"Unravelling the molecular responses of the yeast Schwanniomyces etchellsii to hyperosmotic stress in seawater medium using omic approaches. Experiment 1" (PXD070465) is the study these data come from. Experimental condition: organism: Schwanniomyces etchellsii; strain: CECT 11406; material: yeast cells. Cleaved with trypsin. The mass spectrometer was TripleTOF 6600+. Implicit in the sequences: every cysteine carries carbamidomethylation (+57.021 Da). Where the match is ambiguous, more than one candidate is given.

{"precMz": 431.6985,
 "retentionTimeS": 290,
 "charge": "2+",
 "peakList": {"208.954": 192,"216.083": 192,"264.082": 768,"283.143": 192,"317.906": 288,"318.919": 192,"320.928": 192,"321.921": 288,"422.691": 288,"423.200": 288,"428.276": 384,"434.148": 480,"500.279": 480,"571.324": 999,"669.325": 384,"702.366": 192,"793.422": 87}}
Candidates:
#1 CMAAPANK (confidence 0.98)
Mods: only the fixed ones
Precursor error: -1.4 ppm
Explained intensity: 58%
Bond coverage: 4 of 7
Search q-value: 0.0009
Assignments:
ion	m/z
y5	500.279
y6 +A	571.324
y7 +M	702.366
b4	434.148
a2	264.082
precursor-18(2+)	422.691
internal PAN	283.143